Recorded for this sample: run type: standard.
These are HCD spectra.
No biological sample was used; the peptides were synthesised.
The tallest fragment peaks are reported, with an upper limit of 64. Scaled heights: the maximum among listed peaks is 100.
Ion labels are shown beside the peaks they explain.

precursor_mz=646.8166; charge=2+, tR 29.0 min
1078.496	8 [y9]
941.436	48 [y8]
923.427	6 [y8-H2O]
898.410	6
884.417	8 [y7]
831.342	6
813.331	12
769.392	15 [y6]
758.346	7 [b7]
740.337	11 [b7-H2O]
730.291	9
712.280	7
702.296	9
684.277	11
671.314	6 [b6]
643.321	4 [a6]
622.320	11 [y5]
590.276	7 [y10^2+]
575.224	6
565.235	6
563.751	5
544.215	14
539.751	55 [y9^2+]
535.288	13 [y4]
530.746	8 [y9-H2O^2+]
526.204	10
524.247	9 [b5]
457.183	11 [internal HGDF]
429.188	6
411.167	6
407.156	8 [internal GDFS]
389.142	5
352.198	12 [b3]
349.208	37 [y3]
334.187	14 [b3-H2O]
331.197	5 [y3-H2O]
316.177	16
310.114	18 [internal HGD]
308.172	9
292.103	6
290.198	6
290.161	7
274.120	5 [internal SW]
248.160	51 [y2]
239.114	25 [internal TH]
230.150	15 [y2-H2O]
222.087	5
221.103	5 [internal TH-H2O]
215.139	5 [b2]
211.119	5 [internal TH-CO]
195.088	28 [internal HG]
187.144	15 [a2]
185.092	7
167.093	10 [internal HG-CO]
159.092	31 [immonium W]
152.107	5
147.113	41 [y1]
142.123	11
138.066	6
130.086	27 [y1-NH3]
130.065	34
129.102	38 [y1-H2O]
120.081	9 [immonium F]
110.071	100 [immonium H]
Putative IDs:
1. LTHGDFSWTTK, 99%
Modifications: none | Monoisotopic mass: 1291.6197 Da | Explained intensity: 76% | Bonds covered: 10 of 10